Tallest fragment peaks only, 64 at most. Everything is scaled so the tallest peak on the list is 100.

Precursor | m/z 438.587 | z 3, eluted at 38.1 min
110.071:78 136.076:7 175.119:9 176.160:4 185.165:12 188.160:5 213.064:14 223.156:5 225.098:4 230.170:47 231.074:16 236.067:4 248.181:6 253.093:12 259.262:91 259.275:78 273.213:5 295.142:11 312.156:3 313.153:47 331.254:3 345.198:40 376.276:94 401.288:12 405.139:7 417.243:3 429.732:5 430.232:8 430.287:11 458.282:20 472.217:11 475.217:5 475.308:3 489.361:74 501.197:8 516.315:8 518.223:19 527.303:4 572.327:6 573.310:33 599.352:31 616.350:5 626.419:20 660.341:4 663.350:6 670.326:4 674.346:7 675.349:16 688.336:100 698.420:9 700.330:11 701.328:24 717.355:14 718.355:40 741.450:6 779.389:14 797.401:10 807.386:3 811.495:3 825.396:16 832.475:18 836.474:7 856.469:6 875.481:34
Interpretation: (+229.16)-DIN(+0.98)DHLK(+229.16) [99%]
PTMs: a TMT 6/10/11-plex tag on the N-terminus, deamidation on N3 and a TMT 6/10/11-plex tag on K7 | Formula: C52[13C]8H98N12[15N]2O18 | Theoretical neutral mass: 1312.7393 Da | Explained intensity: 47% | Bond coverage: 6 of 6 | Organism: Bacillus subtilis | Measured neutral mass: 1312.739 Da | Order not fixed by the main ion series: none
Annotation:
110.071 78 imm. H
136.076 7 unknown
175.119 9 unknown
176.160 4 unknown
185.165 12 unknown
188.160 5 unknown
213.064 14 unknown
223.156 5 unknown
225.098 4 internal-DH-CO
230.170 47 intact tag
231.074 16 unknown
236.067 4 unknown
248.181 6 unknown
253.093 12 internal-DH
259.262 91 unknown
259.275 78 unknown
273.213 5 unknown
295.142 11 unknown
312.156 3 unknown
313.153 47 unknown
331.254 3 unknown
345.198 40 b(1)
376.276 94 y(1)
401.288 12 unknown
405.139 7 unknown
417.243 3 unknown
429.732 5 unknown
430.232 8 unknown
430.287 11 a(2)
458.282 20 b(2)
472.217 11 unknown
475.217 5 unknown
475.308 3 unknown
489.361 74 y(2)
501.197 8 unknown
516.315 8 unknown
518.223 19 unknown
527.303 4 unknown
572.327 6 unknown
573.310 33 b(3)
599.352 31 unknown
616.350 5 unknown
626.419 20 y(3)
660.341 4 a(4)
663.350 6 unknown
670.326 4 b(4)-H2O
674.346 7 unknown
675.349 16 unknown
688.336 100 b(4)
698.420 9 unknown
700.330 11 unknown
701.328 24 unknown
717.355 14 unknown
718.355 40 unknown
741.450 6 y(4)
779.389 14 unknown
797.401 10 a(5)
807.386 3 b(5)-H2O
811.495 3 unknown
825.396 16 b(5)
832.475 18 unknown
836.474 7 unknown
856.469 6 y(5)
875.481 34 unknown

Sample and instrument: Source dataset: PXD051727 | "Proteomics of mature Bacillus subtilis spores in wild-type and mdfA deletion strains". Sample species: Bacillus subtilis PY79. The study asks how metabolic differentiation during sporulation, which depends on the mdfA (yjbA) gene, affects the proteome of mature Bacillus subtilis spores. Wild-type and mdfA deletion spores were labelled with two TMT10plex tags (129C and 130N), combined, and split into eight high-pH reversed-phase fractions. Conditions of this sample: strain: PY79; material: mature spores; extract: high pH reversed-phase peptide fraction; fraction: 2. Peptides were produced with trypsin as the protease. The mass spectrometer was Orbitrap Fusion.